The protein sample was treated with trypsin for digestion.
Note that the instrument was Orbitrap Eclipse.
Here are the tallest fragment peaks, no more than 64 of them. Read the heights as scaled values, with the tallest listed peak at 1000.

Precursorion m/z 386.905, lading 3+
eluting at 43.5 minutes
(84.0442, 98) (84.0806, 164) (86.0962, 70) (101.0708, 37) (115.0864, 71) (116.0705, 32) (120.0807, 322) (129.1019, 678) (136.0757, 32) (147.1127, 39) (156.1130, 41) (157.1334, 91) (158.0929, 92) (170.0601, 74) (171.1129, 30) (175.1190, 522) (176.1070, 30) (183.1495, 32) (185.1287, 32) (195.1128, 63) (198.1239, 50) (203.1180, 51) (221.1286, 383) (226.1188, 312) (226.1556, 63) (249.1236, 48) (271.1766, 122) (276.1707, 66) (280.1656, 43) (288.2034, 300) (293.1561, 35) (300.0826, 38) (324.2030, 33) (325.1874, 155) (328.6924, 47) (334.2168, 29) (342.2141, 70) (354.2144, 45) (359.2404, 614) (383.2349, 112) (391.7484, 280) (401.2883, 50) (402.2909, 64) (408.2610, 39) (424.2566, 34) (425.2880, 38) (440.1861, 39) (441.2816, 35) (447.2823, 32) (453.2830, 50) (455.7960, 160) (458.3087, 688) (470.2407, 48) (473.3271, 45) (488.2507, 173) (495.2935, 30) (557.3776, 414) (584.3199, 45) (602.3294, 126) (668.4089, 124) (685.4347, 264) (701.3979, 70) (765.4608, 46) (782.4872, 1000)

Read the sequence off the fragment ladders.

The precursor m/z of 386.905 at charge 3+ translates to a neutral mass of 1157.693 Da.

y series (read from the C-terminus; start 19.018, water plus a proton):
y1 175.1190: +156.1012 = R
y2 288.2034: +113.0844 = L/I
y3 359.2404: +71.0370 = A
y4 458.3087: +99.0683 = V
y5 557.3776: +99.0689 = V
y6 685.4347: +128.0571 = Q
y7 782.4872: +97.0525 = P
Gap from the last y ion to MH+: 376.21 = an unassigned stretch

Beginning at a proton (1.007), read the b ions from the N-terminus:
b2 249.1236: +248.1163 = tentatively F + T, order unknown
b? 602.3294: +353.2058 = an unassigned stretch
b? 701.3979: +99.0685 = V

Given the precursor mass, the b ion at 249.1236 and the y ion at 782.4872 break bonds that are 128.10 apart: K

Result: (248.1163 Da)KPQVVALR, incomplete where a mass is shown. Each L may be isoleucine.

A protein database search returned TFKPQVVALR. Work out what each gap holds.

248.1163 Da is TF, whose residues add up to 248.116.
Calculated mass 1157.692 Da; observed 1157.693 Da.

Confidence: high, 99%
Ion assignments: 175.1190 (y1), 288.2034 (y2), 359.2404 (y3), 458.3087 (y4), 557.3776 (y5), 685.4347 (y6), 782.4872 (y7), 391.7484 (y7^2), 455.7960 (y8^2), 249.1236 (b2), 602.3294 (b5), 701.3979 (b6), 158.0929 (y1-NH3), 271.1766 (y2-NH3), 342.2141 (y3-NH3), 441.2816 (y4-NH3), 668.4089 (y6-NH3), 765.4608 (y7-NH3), 383.2349 (y7-NH3^2), 447.2823 (y8-NH3^2), 584.3199 (b5-H2O), 293.1561 (b5-NH3^2), 221.1286 (a2), 157.1334 (AL-CO internal), 171.1129 (VA internal), 185.1287 (AL internal), 198.1239 (PQ-CO internal), 226.1188 (PQ internal), 226.1556 (KP internal), 276.1707 (FK internal), 325.1874 (PQV internal), 354.2144 (KPQ internal), 424.2566 (PQVV internal), 453.2830 (KPQV internal), 495.2935 (PQVVA internal), 84.0442 (Q-NH3 immonium), 84.0806 (K-NH3 immonium), 86.0962 (L/I immonium), 101.0708 (Q immonium), 120.0807 (F immonium)